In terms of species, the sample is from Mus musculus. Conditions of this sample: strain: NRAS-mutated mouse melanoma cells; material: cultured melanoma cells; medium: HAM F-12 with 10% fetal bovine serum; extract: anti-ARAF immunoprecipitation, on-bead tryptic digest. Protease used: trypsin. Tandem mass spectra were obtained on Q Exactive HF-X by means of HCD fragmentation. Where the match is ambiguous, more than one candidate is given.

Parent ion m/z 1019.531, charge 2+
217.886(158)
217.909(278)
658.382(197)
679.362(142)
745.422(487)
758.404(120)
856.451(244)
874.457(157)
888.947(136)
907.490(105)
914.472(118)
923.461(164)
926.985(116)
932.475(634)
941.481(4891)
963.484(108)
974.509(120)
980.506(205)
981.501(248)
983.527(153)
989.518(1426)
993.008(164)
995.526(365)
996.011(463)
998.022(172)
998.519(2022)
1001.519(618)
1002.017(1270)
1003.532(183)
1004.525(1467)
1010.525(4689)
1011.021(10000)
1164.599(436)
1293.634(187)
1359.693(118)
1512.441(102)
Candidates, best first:
1. HSAVQRQGSGRESPSLVSR - 90%
Modified residues: none | Calculated monoisotopic mass: 2037.0464 Da | Backbone bonds with an ion: 8 of 18 | Protein match: Ataxin-2-like protein (Atxn2l, Q7TQH0) | Protein positions: 325-343 | Taxon: Mus musculus
Annotation:
658.382  y6
679.362  b6
745.422  y7
758.404  y14 2+
856.451  y8-H2O
874.457  y8
888.947  b17 2+
907.490  y17 2+
923.461  b18-H2O 2+
932.475  b18 2+
1010.525  prec-H2O 2+
1011.021  prec-NH3 2+
1164.599  b11
1293.634  b12
1359.693  y13